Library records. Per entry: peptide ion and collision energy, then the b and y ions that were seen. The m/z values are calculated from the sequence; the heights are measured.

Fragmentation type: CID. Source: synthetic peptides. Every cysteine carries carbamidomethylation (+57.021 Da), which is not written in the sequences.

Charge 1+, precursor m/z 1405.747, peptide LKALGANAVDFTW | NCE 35
453.213 1 y_3
483.329 2 b_5
554.366 5 b_6
667.309 2 y_5
668.409 8 b_7
738.346 1 y_6
739.446 11 b_8
838.515 33 b_9
852.389 2 y_7
923.426 2 y_8
953.541 71 b_10
980.447 4 y_9
1093.531 8 y_10
1100.610 63 b_11
1164.568 8 y_11
1201.658 100 b_12
1292.663 3 y_12

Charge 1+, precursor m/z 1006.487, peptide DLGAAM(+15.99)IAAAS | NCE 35
575.249 3 b_6
650.318 1 y_7
688.333 12 b_7
721.355 2 y_8
759.371 17 b_8
778.376 2 y_9
830.408 41 b_9
891.460 3 y_10
901.445 100 b_10

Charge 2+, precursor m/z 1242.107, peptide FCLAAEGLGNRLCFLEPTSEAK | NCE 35
421.190 1 b_3
434.225 3 y_4
535.272 2 y_5
632.325 43 y_6
692.307 1 b_6
749.329 1 b_7
761.368 10 y_7
861.926 2 b_15^2
862.413 2 b_8
874.452 7 y_8
896.457 13 y_16^2
926.448 1 b_16^2
960.978 4 y_17^2
974.974 2 b_17^2
996.496 5 y_18^2
1021.520 9 y_9
1032.015 5 y_19^2
1088.557 9 y_20^2
1133.535 5 b_20^2
1169.054 7 b_21^2
1181.551 11 y_10
1189.578 12 b_11
1294.635 5 y_11
1302.662 10 b_12
1450.736 5 y_12
1462.693 13 b_13
1564.779 3 y_13
1609.761 11 b_14
1621.800 13 y_14
1722.845 31 b_15
1734.884 2 y_15
1791.906 16 y_16
1851.888 100 b_16
1920.948 3 y_17
1991.985 2 y_18

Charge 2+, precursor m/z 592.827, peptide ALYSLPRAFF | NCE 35
185.128 3 b_2
313.155 2 y_2
348.192 5 b_3
435.224 6 b_4
436.753 2 b_8^2
500.766 36 y_8^2
510.287 10 b_9^2
540.293 2 y_4
548.308 38 b_5
557.308 1 y_9^2
637.346 100 y_5
750.430 10 y_6
801.462 2 b_7
837.462 18 y_7
872.499 4 b_8
1000.525 13 y_8
1019.567 7 b_9

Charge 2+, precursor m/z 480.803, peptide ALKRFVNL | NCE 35
185.128 19 b_2
246.145 25 y_2
308.700 5 b_5^2
313.223 2 b_3
345.213 4 y_3
358.234 14 b_6^2
388.742 88 y_6^2
415.256 61 b_7^2
445.285 42 y_7^2
469.325 14 b_4
616.393 12 b_5
648.383 40 y_5
715.461 100 b_6
776.478 56 y_6
829.504 5 b_7

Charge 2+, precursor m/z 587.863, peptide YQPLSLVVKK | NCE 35
275.208 8 y_2
292.129 25 b_2
442.302 10 y_8^2
673.461 3 y_6
883.598 100 y_8
900.519 1 b_8

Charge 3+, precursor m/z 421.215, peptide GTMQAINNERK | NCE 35
152.111 1 y_2^2
159.076 9 b_2
290.117 3 b_3
303.214 3 y_2
330.675 5 y_5^2
387.217 10 y_6^2
422.735 3 y_7^2
486.765 37 y_8^2
489.213 3 b_5
552.285 100 y_9^2
558.267 1 b_10^2
660.342 3 y_5

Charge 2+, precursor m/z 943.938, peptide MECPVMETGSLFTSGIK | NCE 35
317.218 4 y_3
404.250 5 y_4
421.121 32 b_3
505.298 12 y_5
617.242 19 b_5
652.366 23 y_6
733.882 26 y_14^2
748.283 26 b_6
765.451 11 y_7
852.483 12 y_8
877.325 30 b_7
878.418 16 y_16^2
909.504 46 y_9
978.373 14 b_8
1010.552 63 y_10
1035.394 5 b_9
1122.426 11 b_10
1139.594 53 y_11
1235.510 7 b_11
1270.635 47 y_12
1369.703 4 y_13
1382.579 7 b_12
1466.756 100 y_14
1483.627 5 b_13
1626.787 5 y_15
1627.680 5 b_15
1740.764 5 b_16